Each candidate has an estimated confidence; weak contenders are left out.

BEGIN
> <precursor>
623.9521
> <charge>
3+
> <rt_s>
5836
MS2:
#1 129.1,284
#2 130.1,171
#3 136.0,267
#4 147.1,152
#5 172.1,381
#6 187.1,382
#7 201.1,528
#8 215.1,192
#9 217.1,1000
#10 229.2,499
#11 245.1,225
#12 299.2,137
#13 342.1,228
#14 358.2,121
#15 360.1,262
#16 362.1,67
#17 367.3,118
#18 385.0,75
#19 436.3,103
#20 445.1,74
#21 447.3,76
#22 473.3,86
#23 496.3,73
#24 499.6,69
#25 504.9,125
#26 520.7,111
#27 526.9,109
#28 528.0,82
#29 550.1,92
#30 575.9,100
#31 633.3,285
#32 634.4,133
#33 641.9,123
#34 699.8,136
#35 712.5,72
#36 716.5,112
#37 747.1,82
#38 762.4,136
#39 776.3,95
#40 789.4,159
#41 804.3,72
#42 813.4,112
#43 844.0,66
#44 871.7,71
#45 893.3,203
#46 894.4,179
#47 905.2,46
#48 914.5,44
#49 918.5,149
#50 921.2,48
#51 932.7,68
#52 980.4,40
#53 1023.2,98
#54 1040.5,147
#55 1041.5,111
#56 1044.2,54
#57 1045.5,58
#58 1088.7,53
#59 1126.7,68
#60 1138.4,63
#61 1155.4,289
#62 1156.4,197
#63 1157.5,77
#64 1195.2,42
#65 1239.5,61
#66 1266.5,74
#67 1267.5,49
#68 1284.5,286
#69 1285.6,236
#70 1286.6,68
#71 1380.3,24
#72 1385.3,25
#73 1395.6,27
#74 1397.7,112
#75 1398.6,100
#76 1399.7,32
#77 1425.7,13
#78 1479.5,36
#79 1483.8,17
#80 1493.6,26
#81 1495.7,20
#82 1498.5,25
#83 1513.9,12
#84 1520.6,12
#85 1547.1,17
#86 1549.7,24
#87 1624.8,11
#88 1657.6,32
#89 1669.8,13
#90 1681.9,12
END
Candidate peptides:
1. MLDLLEDFMEHEGYK (prob. 99%)
Molecular formula: C83H124N18O27S2 | Monoisotopic mass: 1868.8325 Da | Precursor mass error: +1.1 ppm | Explained intensity: 51% | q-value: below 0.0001 | Measured neutral mass: 1868.834 Da
Peaks accounted for: 147.1 y1 | 367.3 y3 | 496.3 y4 | 633.3 y5 | 762.4 y6 | 893.3 y7 | 447.3 y7++ | 1040.5 y8 | 520.7 y8++ | 1155.4 y9 | 1284.5 y10 | 1397.7 y11 | 699.8 y11++ | 813.4 y13++ | 245.1 b2 | 360.1 b3 | 473.3 b4 | 358.2 b6++ | 129.1 y1-H2O | 1138.4 y9-NH3 | 1266.5 y10-H2O | 804.3 y13-H2O++ | 342.1 b3-H2O | 217.1 a2 | 136.0 imm Y | 634.4 y5 isotope | 1041.5 y8 isotope | 1156.4 y9 isotope | 1285.6 y10 isotope | 1398.6 y11 isotope

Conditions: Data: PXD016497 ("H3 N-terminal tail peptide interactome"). The analysed material came from Xenopus laevis. The sample: material: egg extract; extract: biotinylated H3.3 N-terminal tail peptide pull-down, streptavidin beads. The enzyme used for digestion was trypsin. Tandem mass spectra were obtained on Orbitrap Fusion by means of HCD fragmentation. Fragment tolerance: 0.5 m/z.